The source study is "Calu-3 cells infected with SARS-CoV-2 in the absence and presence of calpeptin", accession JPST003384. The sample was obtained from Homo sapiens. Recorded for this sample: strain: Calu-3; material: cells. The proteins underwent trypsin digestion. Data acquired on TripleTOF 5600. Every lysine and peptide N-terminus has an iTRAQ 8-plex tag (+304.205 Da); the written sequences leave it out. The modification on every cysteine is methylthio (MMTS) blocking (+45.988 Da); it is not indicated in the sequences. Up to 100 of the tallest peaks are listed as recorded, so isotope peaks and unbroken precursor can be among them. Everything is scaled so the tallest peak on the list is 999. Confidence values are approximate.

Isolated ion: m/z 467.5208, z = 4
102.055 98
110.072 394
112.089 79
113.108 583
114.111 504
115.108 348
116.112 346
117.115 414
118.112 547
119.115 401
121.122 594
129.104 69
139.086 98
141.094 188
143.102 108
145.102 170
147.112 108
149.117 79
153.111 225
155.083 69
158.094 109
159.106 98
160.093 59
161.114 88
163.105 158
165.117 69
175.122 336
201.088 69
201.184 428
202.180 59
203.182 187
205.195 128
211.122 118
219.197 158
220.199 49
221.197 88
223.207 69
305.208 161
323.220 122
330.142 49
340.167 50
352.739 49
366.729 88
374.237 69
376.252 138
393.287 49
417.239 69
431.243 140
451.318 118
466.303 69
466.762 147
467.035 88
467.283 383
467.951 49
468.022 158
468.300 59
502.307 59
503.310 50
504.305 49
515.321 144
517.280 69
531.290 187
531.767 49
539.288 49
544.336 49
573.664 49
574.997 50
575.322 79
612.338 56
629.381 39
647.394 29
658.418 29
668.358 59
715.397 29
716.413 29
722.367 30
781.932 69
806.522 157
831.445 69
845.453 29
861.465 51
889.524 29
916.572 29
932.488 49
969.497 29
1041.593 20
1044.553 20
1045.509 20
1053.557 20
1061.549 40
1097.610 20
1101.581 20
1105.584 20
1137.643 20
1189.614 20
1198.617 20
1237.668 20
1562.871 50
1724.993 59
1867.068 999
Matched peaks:
y1 +R 175.12
y4 +AQK 806.52
y9++ 668.36
b1 +A 376.25
b5 861.47
b5++ 431.24
b7 +AE 1061.55
b7++ 531.29
y1-NH3 158.09
b2-NH3 515.32
b4-NH3 715.40
b7-NH3 1044.55
precursor 1867.07
immonium E 102.06
immonium R-NH3 112.09
reporter ion 113.11
reporter ion 114.11
reporter ion 115.11
reporter ion 116.11
reporter ion 117.12
reporter ion 118.11
reporter ion 119.12
reporter ion 121.12
Proposed sequence: ARAEEAEAQKR
Reliability: very high, 99%
Modifications: only the fixed ones
Elemental formula: C64[13C]14H135N25[15N]2O25
Calculated monoisotopic mass: 1866.0533 Da
Precursor error: +0.4 ppm
Share of listed intensity explained: 49%
Taxon: Homo sapiens
Residues whose order the peaks leave open: A3-E5, A6-E7, A8-K10